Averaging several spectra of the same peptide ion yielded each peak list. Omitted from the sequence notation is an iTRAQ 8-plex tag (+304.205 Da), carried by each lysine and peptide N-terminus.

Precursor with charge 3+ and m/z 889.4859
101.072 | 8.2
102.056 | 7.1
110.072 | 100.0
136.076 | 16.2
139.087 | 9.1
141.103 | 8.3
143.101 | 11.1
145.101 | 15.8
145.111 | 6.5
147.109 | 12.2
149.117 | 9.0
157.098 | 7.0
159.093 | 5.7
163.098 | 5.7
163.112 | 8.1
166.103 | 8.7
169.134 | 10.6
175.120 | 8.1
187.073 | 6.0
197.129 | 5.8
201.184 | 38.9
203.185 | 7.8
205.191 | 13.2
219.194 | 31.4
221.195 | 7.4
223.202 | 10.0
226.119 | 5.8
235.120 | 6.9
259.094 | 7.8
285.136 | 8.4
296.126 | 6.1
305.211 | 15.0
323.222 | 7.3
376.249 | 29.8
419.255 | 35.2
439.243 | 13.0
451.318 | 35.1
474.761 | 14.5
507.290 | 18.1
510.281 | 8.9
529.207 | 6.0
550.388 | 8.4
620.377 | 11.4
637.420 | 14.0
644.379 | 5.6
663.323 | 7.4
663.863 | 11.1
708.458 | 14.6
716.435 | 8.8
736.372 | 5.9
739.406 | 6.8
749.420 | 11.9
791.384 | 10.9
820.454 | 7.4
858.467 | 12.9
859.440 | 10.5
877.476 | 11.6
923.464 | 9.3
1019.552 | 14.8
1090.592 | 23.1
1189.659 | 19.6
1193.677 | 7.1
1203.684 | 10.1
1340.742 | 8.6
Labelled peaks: 101.072 [immonium Q], 102.056 [immonium E], 110.072 [immonium H], 285.136 [int HF], 305.211 [intact tag], 376.249 [b1], 451.318 [y1], 507.290 [b2], 529.207 [int HFED], 550.388 [y2], 620.377 [b3], 637.420 [y3], 663.863 [b11++], 708.458 [y4], 739.406 [y10++], 749.420 [b4], 820.454 [b5], 859.440 [b14++], 877.476 [b6], 923.464 [b15++], 1019.552 [b8], 1090.592 [b9], 1189.659 [b10], 1193.677 [y8], 1340.742 [y9]
Likeliest peptide: AMIEAGAAAVHFEDQLASVK
Probability correct: 0.99
Lower-ranked matches: none
Molecular formula: C104[13C]14H192N30[15N]2O35S
Backbone bonds with an ion: 17 of 19
Source protein: Isocitrate lyase (aceA, P0A9G6)
Order taken from the database: E13-D14

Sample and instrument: Organism of origin: Escherichia coli. The fragments were produced by HCD.